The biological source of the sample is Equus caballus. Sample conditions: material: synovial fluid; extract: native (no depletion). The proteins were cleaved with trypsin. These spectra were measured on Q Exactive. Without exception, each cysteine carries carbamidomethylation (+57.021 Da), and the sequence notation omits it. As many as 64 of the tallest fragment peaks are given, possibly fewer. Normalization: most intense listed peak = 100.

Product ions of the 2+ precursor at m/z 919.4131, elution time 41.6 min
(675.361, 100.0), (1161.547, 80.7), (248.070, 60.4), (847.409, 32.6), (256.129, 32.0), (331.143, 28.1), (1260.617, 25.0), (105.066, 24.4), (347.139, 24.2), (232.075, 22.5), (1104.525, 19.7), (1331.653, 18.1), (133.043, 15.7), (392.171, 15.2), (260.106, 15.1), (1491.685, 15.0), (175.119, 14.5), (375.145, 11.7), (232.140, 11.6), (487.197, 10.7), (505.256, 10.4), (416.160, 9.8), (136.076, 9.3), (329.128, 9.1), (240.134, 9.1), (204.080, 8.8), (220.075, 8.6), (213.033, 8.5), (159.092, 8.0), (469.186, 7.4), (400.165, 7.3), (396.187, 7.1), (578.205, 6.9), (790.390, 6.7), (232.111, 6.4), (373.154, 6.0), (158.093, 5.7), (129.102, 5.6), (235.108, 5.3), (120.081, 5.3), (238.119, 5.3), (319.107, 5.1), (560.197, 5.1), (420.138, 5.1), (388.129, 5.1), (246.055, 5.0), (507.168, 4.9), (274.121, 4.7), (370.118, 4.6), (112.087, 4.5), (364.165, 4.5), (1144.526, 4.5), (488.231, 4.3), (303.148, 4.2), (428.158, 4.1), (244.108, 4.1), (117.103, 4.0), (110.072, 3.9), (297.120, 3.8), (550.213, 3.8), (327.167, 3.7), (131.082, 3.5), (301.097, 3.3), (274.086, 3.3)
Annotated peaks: {"y1 +R": 175.119, "y2 +G": 232.140, "y3 +C": 392.171, "y4 +L": 505.256, "y6 +GL": 675.361, "y7 +N[+0.9840]": 790.390, "y8 +G": 847.409, "y10 +WA": 1104.525, "y11 +G": 1161.547, "y12 +V": 1260.617, "y13 +A": 1331.653, "y14 +C": 1491.685, "b2 +SC": 248.070, "b3 +V": 347.139, "b4 +C": 507.168, "b5 +A": 578.205, "y1-NH3": 158.093, "y3-NH3": 375.145, "y4-NH3": 488.231, "y11-NH3": 1144.526, "b3-H2O": 329.128, "b5-H2O": 560.197, "a2": 220.075, "a5": 550.213, "internal-CA-CO": 204.080, "internal-CA": 232.075, "internal-CV-CO": 232.111, "internal-GW": 244.108, "internal-CV": 260.106, "internal-LC": 274.121, "internal-VCA": 331.143, "internal-CVC": 420.138, "imm. R-NH3": 112.087, "imm. C(cam)": 133.043, "imm. W": 159.092}
Assignment: SCVCAVGWAGN[+0.9840]GLLCGR [high]
Modifications: deamidation on N11
Elemental formula: C75H120N24O24S3
Calculated monoisotopic mass: 1836.8069 Da
Mass error: +2.6 ppm
Intensity explained: 75%
Protein: Cartilage oligomeric matrix protein (COMP, F6U3D3)
Position in protein: 256-272
Order taken from the database: S1-C2, W8-A9, G12-L13